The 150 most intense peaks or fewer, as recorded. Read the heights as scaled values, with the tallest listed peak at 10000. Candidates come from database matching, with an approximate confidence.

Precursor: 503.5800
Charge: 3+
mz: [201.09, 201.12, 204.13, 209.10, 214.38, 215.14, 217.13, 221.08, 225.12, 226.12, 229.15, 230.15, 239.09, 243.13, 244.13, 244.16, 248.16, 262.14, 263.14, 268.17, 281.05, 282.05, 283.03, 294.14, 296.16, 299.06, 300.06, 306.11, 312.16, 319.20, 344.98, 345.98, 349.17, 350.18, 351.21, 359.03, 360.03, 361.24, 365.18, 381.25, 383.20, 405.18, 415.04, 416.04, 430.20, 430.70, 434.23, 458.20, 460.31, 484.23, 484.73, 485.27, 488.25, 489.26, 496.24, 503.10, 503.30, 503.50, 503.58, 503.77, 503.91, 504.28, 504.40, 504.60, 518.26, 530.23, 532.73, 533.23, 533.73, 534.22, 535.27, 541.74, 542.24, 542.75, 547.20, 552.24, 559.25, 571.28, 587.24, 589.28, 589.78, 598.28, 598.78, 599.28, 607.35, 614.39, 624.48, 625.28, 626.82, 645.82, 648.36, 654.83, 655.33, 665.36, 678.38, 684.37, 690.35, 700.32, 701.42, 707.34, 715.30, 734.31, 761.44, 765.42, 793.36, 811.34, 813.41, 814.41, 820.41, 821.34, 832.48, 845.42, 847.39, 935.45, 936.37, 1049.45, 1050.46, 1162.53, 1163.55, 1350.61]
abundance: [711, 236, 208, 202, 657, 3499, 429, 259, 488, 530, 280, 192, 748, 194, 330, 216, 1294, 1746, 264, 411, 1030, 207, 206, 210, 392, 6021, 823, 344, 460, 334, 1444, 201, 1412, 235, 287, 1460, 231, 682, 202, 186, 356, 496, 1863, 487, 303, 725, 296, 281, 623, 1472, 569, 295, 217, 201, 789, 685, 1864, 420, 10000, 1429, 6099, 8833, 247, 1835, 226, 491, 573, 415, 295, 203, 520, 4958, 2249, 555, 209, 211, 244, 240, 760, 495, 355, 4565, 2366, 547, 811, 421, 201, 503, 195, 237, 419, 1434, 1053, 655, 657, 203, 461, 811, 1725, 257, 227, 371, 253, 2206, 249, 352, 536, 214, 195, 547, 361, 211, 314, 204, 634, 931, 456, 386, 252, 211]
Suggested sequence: EALIDRGEEFSDK - almost certain, 99%
Calculated monoisotopic mass: 1507.7155 Da
Precursor error: +1.8 ppm
Cleavages seen: 10 of 12
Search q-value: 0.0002
Neutral mass: 1507.718 Da
Stretches of unproven order: G7-E8, D12-K13
Fragment ions: 201.09 b2+, 244.13 y2-H2O+, 262.14 y2+, 296.16 b3-H2O+, 349.17 y3+, 458.20 int DRGE, 484.23 y8++, 484.73 y8++ M+1, 496.24 y4+, 503.58 p+++, 503.91 p+++ M+1, 532.73 y9-H2O++, 533.23 y9-H2O++ M+1, 533.73 y9-H2O++ M+2, 541.74 y9++, 542.24 y9++ M+1, 589.28 y10-H2O++, 589.78 y10-H2O++ M+1, 598.28 y10++, 598.78 y10++ M+1, 599.28 y10++ M+2, 625.28 y5+, 645.82 y11-H2O++, 654.83 y11++, 655.33 y11++ M+1, 690.35 y12++, 811.34 y7+

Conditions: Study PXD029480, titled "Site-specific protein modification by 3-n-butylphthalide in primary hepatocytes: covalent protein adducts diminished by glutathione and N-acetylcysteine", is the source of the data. The sample under study is from Rattus norvegicus. Proteins were subjected to digestion with trypsin. These spectra were measured on Q Exactive HF-X.